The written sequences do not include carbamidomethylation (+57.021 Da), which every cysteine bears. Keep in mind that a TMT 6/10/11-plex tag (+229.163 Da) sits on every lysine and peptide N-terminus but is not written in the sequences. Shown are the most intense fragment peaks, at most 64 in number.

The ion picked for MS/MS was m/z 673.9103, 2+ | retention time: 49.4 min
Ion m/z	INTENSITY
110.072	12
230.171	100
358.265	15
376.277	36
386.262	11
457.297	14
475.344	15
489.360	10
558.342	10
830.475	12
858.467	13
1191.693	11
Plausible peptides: {"GVATNWLK": "99%"}
Elemental formula: C57[13C]8H105N13[15N]2O15 | Calculated monoisotopic mass: 1345.8124 Da | Bond coverage: 5 of 7
Peak annotations:
376.277	y1+
489.360	y2+
386.262	b2+
457.297	b3+
558.342	b4+
858.467	b6+
358.265	a2+
830.475	a6+
230.171	cleaved tag

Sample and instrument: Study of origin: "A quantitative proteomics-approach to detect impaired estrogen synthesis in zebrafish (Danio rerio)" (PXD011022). Sample species: Danio rerio. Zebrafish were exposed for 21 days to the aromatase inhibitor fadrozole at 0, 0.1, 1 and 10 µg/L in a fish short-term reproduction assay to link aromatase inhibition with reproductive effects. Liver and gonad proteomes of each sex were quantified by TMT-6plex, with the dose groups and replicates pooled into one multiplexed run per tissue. Experimental condition: material: liver; time: 21 days exposure. The peptides come from proteins digested with trypsin. The peptides were measured on Q Exactive.